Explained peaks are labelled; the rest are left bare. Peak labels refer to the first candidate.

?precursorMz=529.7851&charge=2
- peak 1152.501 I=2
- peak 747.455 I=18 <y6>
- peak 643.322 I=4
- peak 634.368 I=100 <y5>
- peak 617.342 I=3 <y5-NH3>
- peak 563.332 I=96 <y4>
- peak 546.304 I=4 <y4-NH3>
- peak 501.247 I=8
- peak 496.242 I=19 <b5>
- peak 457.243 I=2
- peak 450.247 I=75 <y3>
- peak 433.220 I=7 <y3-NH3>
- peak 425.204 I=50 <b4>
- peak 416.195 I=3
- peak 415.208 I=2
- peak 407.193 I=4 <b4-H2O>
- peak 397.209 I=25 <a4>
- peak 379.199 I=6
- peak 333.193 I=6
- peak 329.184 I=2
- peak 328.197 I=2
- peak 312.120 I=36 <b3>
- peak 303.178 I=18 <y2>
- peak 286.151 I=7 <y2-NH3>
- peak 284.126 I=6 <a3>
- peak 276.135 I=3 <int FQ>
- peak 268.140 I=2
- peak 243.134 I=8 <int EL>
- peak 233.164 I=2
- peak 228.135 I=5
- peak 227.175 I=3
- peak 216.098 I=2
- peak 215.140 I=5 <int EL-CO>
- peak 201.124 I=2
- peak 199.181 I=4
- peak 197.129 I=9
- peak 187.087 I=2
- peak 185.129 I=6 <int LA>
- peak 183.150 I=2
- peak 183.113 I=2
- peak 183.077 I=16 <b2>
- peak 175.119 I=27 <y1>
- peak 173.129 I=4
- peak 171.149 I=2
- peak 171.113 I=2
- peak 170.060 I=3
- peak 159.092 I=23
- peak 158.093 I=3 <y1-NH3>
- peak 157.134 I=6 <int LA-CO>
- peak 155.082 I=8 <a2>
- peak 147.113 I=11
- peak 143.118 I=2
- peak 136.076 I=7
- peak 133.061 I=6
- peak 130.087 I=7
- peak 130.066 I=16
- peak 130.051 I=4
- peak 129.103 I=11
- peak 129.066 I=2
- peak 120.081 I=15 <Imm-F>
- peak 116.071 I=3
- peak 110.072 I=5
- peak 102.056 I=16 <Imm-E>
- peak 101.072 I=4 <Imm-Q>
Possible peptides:
1. [-17.0265]-QAELALFQR (prob. 0.99)
Calculated mass: 1057.5556 Da | Precursor mass error: +0.0 ppm | Bonds covered: 7 of 8 | Source protein: Intraflagellar transport protein 80 (Tb10.61.1560, Q388A9) | Protein's organism: Trypanosoma brucei | Observed mass: 1057.556 Da

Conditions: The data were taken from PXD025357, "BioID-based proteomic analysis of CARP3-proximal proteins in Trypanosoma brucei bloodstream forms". The material is from Trypanosoma brucei. Sample conditions: material: cells; time: bloodstream form. The proteins were cleaved with trypsin. The measurements were made on Q Exactive. The peak lists were processed by MaxQuant, which moves fragments of known charge to their 1+ m/z.